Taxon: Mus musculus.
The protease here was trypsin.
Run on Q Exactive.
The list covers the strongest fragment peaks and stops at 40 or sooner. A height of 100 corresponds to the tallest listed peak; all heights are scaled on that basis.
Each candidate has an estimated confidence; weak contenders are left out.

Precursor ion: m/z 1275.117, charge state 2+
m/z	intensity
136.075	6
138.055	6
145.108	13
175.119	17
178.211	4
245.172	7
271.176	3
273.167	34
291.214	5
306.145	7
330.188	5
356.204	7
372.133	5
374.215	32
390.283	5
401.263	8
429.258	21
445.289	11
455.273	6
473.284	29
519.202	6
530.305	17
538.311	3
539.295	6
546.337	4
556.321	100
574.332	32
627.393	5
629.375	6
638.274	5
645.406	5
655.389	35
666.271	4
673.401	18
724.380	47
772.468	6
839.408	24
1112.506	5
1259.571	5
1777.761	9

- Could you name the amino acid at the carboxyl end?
  Arginine (R).

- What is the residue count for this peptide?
  It contains 22 residues.

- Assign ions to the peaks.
  y1 at 175.12, y6 at 724.38, y7 at 839.41, y10 at 1112.51, y11 at 1259.57, y16 at 1777.76, b1 at 273.17, b2 at 374.22, b3 at 473.28, b4 at 574.33, b5 at 673.40, b6 at 772.47, y2-NH3 at 271.18, b2-H2O at 356.20, b3-H2O at 455.27, b4-H2O at 556.32, b5-H2O at 655.39, a1 at 245.17, a3 at 445.29, a4 at 546.34, a5 at 645.41, internal-FAS at 306.15, internal-PGGC[Carbamidomethyl] at 372.13, internal-PGGC[Carbamidomethyl]F at 519.20, internal-PGGC[Carbamidomethyl]FF at 666.27, tag ion at 145.11

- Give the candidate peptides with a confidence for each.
  [iTRAQ4plex]-QTVTVVPGGC[Carbamidomethyl]FFASDDSFAMIR (99%)

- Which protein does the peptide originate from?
  Succinyl-CoA:3-ketoacid coenzyme A transferase 2A, mitochondrial (Oxct2a, Q9JJN4), residues 367 to 388 (not unique: other genes encoding it, 1).

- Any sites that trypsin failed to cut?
  There are none.

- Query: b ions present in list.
  b1, b2, b3, b4, b5 and b6.

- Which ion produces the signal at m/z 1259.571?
  m/z 1259.571 corresponds to y11, i.e. the last 11 residues (FASDDSFAMIR), charge 1+.